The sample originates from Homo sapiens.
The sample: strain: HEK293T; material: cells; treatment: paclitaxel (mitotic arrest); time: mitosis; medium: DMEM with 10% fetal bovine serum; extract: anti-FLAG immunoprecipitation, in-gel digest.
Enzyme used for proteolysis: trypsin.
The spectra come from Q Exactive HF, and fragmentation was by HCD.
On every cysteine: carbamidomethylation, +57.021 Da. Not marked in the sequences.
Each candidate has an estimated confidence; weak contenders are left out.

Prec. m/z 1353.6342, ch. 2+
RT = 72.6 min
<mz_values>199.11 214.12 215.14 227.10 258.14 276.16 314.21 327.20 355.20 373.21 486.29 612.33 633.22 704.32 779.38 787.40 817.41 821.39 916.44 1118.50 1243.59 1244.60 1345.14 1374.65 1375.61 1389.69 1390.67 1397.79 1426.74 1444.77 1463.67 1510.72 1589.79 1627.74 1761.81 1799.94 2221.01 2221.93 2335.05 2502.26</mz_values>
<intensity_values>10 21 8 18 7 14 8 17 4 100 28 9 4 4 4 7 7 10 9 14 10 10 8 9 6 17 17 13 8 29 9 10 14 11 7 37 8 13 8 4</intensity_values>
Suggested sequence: VNLFTDFDKYMTISDEWDIPEK [90%]
Modifications: none
Mass error: -1.2 ppm
Share of listed intensity explained: 53%
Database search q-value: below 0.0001
Protein match: Eukaryotic translation initiation factor 3 subunit B (EIF3B, P55884)
Residues: 263-284
Organism: Homo sapiens
Precursor neutral mass: 2705.254 Da
Residues whose order the peaks leave open: V1-N2, F4-Y10, T12-I13, S14-D15, W17-D18, E21-K22
Fragment matches: 199.11: internal-PE-CO, 214.12: b2, 215.14: internal-TI, 227.10: internal-PE, 258.14: y2-H2O, 276.16: y2, 327.20: b3, 355.20: y3-H2O, 373.21: y3, 486.29: y4, 787.40: y6, 916.44: y7, 1118.50: y9, 1243.59: b10, 1244.60: b10 isotope, 1374.65: b11, 1463.67: y12